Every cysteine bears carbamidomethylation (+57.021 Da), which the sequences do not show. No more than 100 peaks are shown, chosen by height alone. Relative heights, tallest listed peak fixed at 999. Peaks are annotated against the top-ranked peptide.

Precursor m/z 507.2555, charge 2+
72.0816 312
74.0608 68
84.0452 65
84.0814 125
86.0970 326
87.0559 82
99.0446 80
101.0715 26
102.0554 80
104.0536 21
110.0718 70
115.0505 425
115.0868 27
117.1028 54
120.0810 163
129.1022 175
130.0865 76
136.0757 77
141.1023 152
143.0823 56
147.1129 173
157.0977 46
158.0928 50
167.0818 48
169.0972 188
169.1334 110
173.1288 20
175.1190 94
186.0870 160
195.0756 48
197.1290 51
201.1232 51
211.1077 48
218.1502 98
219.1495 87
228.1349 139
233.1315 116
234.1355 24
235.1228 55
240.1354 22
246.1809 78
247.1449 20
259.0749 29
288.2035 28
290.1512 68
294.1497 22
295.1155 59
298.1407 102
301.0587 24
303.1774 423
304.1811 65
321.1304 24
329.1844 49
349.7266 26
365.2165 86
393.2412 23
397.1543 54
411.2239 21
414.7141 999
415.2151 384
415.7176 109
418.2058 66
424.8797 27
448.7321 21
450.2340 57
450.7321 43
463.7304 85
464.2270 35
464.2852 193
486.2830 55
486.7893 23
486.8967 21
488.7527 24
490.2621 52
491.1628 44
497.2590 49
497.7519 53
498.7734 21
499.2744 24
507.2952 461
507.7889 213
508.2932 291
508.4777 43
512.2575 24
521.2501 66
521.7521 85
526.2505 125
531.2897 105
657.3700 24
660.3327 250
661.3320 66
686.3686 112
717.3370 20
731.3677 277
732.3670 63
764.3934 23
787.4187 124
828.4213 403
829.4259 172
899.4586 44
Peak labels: 414.7141 is y7^2, 115.0505 is b1, 303.1774 is y2, 828.4213 is y7, 415.2151 is y7^2 isotope, 86.0970 is immonium L/I, 731.3677 is y6, 660.3327 is y5, 169.0972 is internal-AP, 829.4259 is y7 isotope, 186.0870 is b2, 141.1023 is internal-AP-CO, 526.2505 is internal-PAEID, 415.7176 is y7^2 2nd isotope, 531.2897 is y4, 298.1407 is internal-PAE, 175.1190 is y1, 87.0559 is a1, 102.0554 is immonium E, 661.3320 is y5 isotope, 418.2058 is y3, 304.1811 is y2 isotope, 84.0452 is immonium E-H2O, 732.3670 is y6 isotope, 450.2340 is y8^2, 158.0928 is a2, 899.4586 is y8, 450.7321 is y8^2 isotope, 101.0715 is immonium Q, 240.1354 is internal-APA, 411.2239 is internal-PAEI
Best candidate: [Carbamyl]-AAPAEIDQR (almost certain, 99%)
Elemental formula: C41H68N14O16; Calculated monoisotopic mass: 1012.4938 Da; Precursor error: +2.6 ppm; Share of listed intensity explained: 51%; Observed mass: 1012.496 Da

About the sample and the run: The sample was obtained from Homo sapiens. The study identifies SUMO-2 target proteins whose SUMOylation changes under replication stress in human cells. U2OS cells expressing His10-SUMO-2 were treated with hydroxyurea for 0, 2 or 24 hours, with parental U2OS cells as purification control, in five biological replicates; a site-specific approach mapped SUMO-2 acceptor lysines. Sample details: strain: U2OS; treatment: hydroxyurea; time: 2 h; extract: His10-SUMO-2 conjugate purification (denaturing). Digestion was done with trypsin. How were the ions fragmented? By HCD.